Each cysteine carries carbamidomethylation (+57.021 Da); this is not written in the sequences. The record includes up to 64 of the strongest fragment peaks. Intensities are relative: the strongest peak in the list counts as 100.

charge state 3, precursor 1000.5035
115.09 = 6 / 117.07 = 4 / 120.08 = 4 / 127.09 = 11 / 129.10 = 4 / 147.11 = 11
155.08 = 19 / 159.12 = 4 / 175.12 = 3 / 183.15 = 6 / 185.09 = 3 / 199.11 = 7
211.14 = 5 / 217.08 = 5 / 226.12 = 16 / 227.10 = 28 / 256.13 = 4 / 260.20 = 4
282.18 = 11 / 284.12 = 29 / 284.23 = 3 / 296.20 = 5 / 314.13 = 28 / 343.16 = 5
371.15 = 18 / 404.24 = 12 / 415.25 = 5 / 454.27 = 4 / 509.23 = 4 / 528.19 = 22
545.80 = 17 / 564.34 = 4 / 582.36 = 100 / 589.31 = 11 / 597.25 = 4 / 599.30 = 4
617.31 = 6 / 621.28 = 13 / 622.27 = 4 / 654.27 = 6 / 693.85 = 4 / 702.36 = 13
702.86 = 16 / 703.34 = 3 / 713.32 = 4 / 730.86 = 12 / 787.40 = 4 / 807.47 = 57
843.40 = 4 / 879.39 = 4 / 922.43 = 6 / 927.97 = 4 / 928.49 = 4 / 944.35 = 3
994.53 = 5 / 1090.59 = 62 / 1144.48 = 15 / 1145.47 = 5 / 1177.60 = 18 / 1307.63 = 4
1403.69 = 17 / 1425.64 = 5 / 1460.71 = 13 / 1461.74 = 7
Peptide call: LSLTSDPEEGDPLALGPESPGEPQPPQLK as its M+1 isotope
ID confidence: 90%
Modifications: none
Chemical formula: C131H208N32O48
Protein: FK506-binding protein 15 (FKBP15, Q5T1M5)
Residues: 1096-1124
Precursor neutral mass: 2998.489 Da (M+1 peak)
Fragment matches: 127.09 -> internal GP-28 | 129.10 -> y1-18 | 147.11 -> y1 | 155.08 -> internal GP | 183.15 -> internal PL-28 | 185.09 -> internal SP | 199.11 -> internal PE-28 | 211.14 -> internal PL | 217.08 -> internal ES | 226.12 -> internal PQ | 227.10 -> internal PE | 260.20 -> y2 | 282.18 -> internal PLA | 284.12 -> internal GPE | 296.20 -> b3-18 | 314.13 -> internal PES | 371.15 -> internal GPES | 404.24 -> y7^2+ | 415.25 -> b4 | 509.23 -> internal PGEPQ | 528.19 -> internal PEEGD | 545.80 -> y10^2+ | 582.36 -> y5 | 589.31 -> y11^2+ | 599.30 -> b6-18 | 617.31 -> b6 | 693.85 -> y13-17^2+ | 702.36 -> y13^2+ | 702.86 -> y13^2+ M+1 | 730.86 -> y14^2+ | 787.40 -> y15^2+ | 807.47 -> y7 | 843.40 -> b8 | 1090.59 -> y10 | 1144.48 -> b11 | 1177.60 -> y11 | 1403.69 -> y13 | 1425.64 -> b14 | 1460.71 -> y14

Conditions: Organism: Homo sapiens. Digest: trypsin. Fragmentation = HCD.